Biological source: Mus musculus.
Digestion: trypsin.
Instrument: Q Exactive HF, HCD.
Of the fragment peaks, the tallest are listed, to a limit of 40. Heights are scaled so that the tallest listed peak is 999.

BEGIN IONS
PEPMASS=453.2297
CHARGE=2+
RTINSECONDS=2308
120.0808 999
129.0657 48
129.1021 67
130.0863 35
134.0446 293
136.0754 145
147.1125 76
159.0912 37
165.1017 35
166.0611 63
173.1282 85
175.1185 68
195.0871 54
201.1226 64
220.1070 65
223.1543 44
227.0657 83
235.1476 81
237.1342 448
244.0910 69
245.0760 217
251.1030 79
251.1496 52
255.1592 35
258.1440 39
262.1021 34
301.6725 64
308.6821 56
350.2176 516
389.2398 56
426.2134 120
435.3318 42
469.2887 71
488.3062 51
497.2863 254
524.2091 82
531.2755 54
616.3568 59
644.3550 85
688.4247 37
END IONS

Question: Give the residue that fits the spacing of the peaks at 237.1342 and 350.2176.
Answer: Gap of 113.0834 observed, consistent with residue mass 113.0841 for leucine or isoleucine (L/I).

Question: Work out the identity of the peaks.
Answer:
  134.0446 y1 +D
  262.1021 y2 +Q
  237.1342 b2 +VH
  350.2176 b3 +I
  497.2863 b4 +F
  644.3550 b5 +F
  244.0910 y2-18
  245.0760 y2-17
  469.2887 a4
  616.3568 a5
  223.1543 int. HI-28
  251.1496 int. HI
  120.0808 F immonium

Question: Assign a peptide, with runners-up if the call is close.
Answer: VHIFFQD
Probability: 98%

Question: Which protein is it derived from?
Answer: Mucin-2 (Fcgbp, E9Q9C6), residues 2472 to 2478 (other genes whose proteins hold it: 1).